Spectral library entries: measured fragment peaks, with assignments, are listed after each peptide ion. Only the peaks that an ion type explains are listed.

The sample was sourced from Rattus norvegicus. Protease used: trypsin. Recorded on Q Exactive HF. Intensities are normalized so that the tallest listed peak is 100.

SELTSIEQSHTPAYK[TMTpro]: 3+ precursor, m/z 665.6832
110.071 [23] (imm(H)); 189.087 [34] (a2); 215.139 [7] (internal-LT); 217.082 [48] (b2); 239.114 [5] (internal-HT)
305.214 [5] (tag ion); 330.166 [8] (b3); 451.320 [22] (y1); 614.383 [20] (y2); 685.421 [9] (y3)
782.473 [100] (y4); 883.521 [22] (y5); 1002.569 [8] (y6-H2O); 1020.579 [7] (y6); 1107.613 [6] (y7)
1346.702 [8] (y9-H2O); 1364.713 [5] (y9); 1546.817 [9] (y11-H2O); 1564.830 [10] (y11); 1647.866 [8] (y12-H2O)
1665.878 [11] (y12)
Certainty: near certain, 99%

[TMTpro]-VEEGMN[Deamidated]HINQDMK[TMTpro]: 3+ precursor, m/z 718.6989
110.071 [82] (imm(H)); 305.214 [6] (tag ion); 404.283 [9] (b1); 451.320 [17] (y1); 533.325 [7] (b2)
582.360 [21] (y2); 662.369 [9] (b3); 697.388 [17] (y3); 778.353 [6] (b11-NH3^2); 825.446 [11] (y4)
850.430 [11] (b5); 922.461 [7] (y5-NH3); 939.489 [40] (y5); 965.457 [100] (b6); 1052.573 [11] (y6)
1074.521 [38] (a7); 1084.506 [6] (b7-H2O); 1102.516 [57] (b7); 1187.606 [8] (a8); 1189.631 [6] (y7)
1215.605 [8] (b8); 1329.642 [10] (b9); 1572.728 [8] (b11)
Certainty: near certain, 99%